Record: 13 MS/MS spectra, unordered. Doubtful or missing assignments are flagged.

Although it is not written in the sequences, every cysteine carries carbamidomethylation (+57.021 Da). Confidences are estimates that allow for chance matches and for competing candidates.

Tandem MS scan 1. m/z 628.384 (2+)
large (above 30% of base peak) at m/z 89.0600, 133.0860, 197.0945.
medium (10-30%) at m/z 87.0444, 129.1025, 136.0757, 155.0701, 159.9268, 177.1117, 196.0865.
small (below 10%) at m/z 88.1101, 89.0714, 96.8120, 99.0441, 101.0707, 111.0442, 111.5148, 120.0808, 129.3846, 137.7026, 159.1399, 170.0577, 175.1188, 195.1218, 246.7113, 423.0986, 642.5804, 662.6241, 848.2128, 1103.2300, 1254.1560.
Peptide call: unknown

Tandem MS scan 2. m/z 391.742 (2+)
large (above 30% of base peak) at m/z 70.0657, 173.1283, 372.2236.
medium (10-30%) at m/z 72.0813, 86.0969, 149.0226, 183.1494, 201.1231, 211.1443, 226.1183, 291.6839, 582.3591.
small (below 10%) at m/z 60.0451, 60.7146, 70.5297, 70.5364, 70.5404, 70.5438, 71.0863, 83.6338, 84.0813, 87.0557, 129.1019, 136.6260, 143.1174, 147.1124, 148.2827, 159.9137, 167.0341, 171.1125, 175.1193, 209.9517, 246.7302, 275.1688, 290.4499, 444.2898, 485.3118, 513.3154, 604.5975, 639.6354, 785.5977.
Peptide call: no peptide assigned

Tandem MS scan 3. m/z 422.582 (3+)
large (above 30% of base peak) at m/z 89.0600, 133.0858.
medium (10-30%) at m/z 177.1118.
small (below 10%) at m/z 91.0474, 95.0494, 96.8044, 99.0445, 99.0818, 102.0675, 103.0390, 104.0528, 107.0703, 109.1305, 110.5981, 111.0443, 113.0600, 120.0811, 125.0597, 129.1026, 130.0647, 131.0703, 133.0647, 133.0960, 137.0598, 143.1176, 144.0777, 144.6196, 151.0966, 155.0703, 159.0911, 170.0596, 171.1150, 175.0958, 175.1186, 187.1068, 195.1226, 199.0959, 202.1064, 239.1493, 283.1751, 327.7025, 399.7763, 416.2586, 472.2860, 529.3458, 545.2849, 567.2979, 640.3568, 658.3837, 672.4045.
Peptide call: unassigned

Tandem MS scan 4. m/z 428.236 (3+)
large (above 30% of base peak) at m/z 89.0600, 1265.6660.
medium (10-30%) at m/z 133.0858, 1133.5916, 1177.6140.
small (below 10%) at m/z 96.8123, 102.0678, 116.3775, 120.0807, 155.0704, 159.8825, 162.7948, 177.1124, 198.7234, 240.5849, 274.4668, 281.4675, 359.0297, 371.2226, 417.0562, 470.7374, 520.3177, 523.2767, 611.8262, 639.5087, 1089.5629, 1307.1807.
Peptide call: no reliable match

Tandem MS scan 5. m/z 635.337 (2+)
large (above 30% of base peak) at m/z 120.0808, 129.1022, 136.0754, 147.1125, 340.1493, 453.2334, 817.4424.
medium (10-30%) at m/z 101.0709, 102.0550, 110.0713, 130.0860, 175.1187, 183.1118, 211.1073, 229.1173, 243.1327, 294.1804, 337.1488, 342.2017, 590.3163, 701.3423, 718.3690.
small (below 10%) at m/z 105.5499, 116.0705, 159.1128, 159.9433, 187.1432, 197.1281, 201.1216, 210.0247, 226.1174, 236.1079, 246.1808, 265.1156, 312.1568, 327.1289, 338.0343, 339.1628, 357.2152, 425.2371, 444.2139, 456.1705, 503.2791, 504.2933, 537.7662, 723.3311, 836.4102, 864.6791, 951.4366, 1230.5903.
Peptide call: no reliable match

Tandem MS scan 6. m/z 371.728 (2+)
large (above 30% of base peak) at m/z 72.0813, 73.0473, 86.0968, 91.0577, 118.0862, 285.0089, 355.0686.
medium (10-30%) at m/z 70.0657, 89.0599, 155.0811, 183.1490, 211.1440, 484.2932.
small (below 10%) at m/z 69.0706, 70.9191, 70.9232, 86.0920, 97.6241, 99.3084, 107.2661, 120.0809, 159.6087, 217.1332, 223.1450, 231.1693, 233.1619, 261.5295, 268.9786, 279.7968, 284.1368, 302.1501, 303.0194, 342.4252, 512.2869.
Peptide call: GPFPIIV
Probability: 35%
Annotation: y1 = 118.0862; y2 = 231.1693; b2 = 155.0811; b3 = 302.1501; b5 = 512.2869; b3-H2O = 284.1368; a5 = 484.2932; int PI-CO = 183.1490; int PI = 211.1440; imm(P) = 70.0657; imm(V) = 72.0813; imm(L/I) = 86.0968; imm(F) = 120.0809

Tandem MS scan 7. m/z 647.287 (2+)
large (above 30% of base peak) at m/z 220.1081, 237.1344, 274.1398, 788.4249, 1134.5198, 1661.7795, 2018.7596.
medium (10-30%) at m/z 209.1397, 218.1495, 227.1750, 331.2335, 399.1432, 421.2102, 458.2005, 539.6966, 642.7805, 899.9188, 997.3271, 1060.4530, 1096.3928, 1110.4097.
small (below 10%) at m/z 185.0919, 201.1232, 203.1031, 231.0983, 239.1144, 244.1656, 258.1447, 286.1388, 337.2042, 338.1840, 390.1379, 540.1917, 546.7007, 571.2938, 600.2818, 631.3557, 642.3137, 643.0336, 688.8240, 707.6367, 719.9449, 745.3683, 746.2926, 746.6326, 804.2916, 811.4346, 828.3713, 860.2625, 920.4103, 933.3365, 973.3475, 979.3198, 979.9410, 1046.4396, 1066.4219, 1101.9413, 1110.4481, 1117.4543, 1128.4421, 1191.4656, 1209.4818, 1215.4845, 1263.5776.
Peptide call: none found

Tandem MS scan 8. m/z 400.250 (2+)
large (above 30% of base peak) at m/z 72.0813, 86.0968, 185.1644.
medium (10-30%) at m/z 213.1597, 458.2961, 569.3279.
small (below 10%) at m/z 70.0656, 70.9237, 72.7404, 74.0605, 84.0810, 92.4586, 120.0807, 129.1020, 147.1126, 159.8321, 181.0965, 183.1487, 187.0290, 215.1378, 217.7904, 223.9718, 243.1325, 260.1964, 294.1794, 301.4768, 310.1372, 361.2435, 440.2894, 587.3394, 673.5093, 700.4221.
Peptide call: VLEPTLK
Probability: 98%
Modifications: none; Source protein: Vitamin D-binding protein (GC, P02774); Residues: 364-370; Species: Homo sapiens; Order not fixed by the main ion series: none
Annotation: y1 = 147.1126; y2 = 260.1964; y3 = 361.2435; y4 = 458.2961; y5 = 587.3394; y6 = 700.4221; b2 = 213.1597; y1-H2O = 129.1020; y4-H2O = 440.2894; y5-H2O = 569.3279; a2 = 185.1644; int TL = 215.1378; int LE = 243.1325; imm(P) = 70.0656; imm(V) = 72.0813; imm(T) = 74.0605; imm(K-NH3) = 84.0810; imm(L/I) = 86.0968

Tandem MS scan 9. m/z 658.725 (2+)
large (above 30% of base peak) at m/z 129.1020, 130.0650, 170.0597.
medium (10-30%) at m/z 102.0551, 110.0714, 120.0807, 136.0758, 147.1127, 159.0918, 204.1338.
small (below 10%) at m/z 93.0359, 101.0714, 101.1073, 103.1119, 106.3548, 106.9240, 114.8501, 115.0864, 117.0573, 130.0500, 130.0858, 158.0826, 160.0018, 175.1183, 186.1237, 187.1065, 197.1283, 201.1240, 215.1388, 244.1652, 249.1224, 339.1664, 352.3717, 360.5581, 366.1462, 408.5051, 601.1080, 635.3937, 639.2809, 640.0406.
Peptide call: unidentified

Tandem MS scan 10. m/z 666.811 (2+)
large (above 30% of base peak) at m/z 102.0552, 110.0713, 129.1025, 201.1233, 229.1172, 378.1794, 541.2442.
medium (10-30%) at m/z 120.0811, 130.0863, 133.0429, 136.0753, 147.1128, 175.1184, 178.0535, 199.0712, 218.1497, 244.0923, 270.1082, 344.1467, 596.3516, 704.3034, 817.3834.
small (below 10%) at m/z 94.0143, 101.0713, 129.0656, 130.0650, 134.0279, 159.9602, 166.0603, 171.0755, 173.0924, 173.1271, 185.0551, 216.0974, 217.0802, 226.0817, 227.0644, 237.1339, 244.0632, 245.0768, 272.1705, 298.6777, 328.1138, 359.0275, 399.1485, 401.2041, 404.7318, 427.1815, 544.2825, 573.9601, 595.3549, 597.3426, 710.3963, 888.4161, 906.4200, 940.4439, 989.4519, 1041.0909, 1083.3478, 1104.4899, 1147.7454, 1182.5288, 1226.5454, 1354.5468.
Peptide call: none found

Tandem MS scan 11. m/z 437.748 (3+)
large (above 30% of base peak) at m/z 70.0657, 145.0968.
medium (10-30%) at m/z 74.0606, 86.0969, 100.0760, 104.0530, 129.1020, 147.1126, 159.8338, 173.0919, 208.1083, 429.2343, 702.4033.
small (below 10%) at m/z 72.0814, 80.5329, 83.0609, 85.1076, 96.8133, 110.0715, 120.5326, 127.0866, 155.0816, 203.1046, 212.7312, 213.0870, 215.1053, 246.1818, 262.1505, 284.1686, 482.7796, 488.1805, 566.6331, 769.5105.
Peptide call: no peptide assigned

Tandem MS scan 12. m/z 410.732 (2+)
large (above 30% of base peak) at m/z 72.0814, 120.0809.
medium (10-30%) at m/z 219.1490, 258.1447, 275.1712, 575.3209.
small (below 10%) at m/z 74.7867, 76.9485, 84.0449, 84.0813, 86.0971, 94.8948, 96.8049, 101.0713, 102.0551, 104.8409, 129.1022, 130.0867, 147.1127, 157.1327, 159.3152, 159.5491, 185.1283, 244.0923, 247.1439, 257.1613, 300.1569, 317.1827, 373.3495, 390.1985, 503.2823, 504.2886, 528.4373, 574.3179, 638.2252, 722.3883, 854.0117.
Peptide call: VFALDQK
Probability: 85%
Modifications: none; Order not fixed by the main ion series: V1-F2
Annotation: y1 = 147.1127; y2 = 275.1712; y3 = 390.1985; y4 = 503.2823; y5 = 574.3179; b2 = 247.1439; y1-H2O = 129.1022; y1-NH3 = 130.0867; y2-H2O = 257.1613; y2-NH3 = 258.1447; a2 = 219.1490; int AL-CO = 157.1327; int AL = 185.1283; int DQ = 244.0923; int ALD = 300.1569; imm(V) = 72.0814; imm(Q-NH3) = 84.0449; imm(K-NH3) = 84.0813; imm(L/I) = 86.0971; imm(Q) = 101.0713; imm(F) = 120.0809

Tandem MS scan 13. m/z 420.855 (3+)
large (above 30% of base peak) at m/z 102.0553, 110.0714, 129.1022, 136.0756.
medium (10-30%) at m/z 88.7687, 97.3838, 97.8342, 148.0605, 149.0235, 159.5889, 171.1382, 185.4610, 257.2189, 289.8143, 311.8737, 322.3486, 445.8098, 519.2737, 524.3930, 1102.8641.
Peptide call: unidentified

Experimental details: Sample: Homo sapiens. CSF 50 ul, RapigestSF denaturation, DTT reduction, IAM alkylation, overnight trypsin digestion, desalting; nanoLC (EASY-nLC 1000) Q Exactive Plus, 120 min gradient, DDA HCD. The digestion used trypsin. Peaks come from MaxQuant's processed lists, in which most multiply charged fragments are given as 1+.